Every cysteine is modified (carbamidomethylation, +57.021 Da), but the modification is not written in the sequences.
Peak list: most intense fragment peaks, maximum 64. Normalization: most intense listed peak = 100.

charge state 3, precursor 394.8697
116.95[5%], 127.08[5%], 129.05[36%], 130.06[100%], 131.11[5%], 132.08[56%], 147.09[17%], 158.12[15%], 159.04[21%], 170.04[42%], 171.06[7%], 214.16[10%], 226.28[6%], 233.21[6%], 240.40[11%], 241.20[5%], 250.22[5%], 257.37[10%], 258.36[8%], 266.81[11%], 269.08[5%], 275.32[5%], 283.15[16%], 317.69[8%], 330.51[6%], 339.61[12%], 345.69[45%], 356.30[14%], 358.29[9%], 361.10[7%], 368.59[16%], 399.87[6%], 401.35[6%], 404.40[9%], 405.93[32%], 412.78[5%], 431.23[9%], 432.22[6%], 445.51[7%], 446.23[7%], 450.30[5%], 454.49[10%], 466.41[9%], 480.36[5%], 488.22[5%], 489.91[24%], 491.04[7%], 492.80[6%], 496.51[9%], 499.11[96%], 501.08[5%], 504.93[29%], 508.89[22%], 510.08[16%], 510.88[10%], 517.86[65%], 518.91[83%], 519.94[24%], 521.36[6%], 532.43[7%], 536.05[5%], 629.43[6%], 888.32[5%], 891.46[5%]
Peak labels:
* 130.06 = y1-NH3+
* 499.11 = y7++
* 518.91 = b7++
* 129.05 = y1-H2O+
* 405.93 = y6++
* 489.91 = y7-H2O++
* 159.04 = Imm-W
* 147.09 = y1+
* 266.81 = y4++
* 404.40 = y3+
* 532.43 = y4+
* 275.32 = y2+
Best hit: WWYDKEKK
Probability correct: 99%
Chemical formula: C58H79N13O14
Calculated mass: 1181.5869 Da
Mass error: +0.3 ppm
Matched intensity: 41%
Cleavages seen: 6 of 7
Order not shown by the fragments: Y3-D4

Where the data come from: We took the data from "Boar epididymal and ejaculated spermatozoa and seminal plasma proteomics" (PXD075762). The sample originates from Sus scrofa domesticus. Recorded for this sample: strain: Pietrain; material: epididymal spermatozoa; health: mature fertile; fraction: gel band 18; extract: SDS extraction, SDS-PAGE in-gel tryptic digest. Digestion of the proteins employed trypsin. Which instrument and fragmentation? LTQ Orbitrap Velos and CID. The fragment scans are low resolution (about ±0.5 m/z).